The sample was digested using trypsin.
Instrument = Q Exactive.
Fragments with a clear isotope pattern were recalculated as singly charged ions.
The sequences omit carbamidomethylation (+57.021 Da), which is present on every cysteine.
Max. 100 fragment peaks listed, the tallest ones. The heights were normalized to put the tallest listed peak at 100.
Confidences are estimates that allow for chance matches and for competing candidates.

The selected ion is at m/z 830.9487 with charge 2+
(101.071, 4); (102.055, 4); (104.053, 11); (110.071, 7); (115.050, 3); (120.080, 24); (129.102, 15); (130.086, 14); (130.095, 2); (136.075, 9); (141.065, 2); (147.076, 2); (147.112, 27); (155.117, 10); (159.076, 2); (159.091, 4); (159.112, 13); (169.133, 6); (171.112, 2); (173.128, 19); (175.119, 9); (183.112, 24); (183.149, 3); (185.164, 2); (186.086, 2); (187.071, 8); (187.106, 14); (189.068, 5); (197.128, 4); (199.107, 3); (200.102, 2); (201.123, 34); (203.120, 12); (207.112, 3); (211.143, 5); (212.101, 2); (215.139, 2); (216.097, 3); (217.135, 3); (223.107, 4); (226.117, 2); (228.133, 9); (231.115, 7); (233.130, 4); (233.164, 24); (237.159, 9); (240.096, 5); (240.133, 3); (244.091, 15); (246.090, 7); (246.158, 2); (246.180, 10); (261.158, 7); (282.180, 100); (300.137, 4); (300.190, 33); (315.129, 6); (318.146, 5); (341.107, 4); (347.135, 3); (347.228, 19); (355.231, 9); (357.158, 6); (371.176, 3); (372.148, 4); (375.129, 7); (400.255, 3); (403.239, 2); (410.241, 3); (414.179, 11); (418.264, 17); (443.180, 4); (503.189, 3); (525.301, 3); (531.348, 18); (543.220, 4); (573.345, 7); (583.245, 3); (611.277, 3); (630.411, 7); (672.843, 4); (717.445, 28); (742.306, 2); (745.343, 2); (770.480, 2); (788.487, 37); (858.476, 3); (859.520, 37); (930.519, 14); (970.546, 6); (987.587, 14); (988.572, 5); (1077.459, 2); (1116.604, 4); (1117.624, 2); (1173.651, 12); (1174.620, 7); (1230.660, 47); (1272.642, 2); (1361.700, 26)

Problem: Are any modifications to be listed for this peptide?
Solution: No reportable modification.

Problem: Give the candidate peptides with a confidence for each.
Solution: ISVMGGEQAASVLATVK (very high)

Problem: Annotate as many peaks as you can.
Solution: immonium Q 101.07, immonium E 102.06, immonium M 104.05, int. GG 115.05, y1-H2O 129.10, y1-NH3 130.09, int. AS-H2O 141.07, y1 147.11, int. AS 159.08, int. SV-CO 159.11, a2 173.13, b2-H2O 183.11, int. GE 187.07, int. SV 187.11, int. MG 189.07, int. QA 200.10, b2 201.12, int. VM-CO 203.12, int. VM 231.12, int. GGE 244.09, int. MGG 246.09, y2 246.18, b3-H2O 282.18, int. SVM-H2O 300.14, b3 300.19, int. GEQ 315.13, int. SVM 318.15, y3 347.23, int. GGEQ 372.15, int. MGGE 375.13, y4-H2O 400.26, y4 418.26, y5 531.35, y6 630.41, y14-NH3++ 672.84, y7 717.45, y8-H2O 770.48, y8 788.49, y9 859.52, y10-NH3 970.55, y10 987.59, y12 1173.65, y13 1230.66, y14 1361.70

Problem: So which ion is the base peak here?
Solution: The ion observed at m/z 282.180 is b3-H2O. It represents the first 3 residues (ISV), charge 1+ after loss of water.

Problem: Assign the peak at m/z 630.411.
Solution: The signal at m/z 630.411 is annotated y6: the last 6 residues (VLATVK), charge 1+.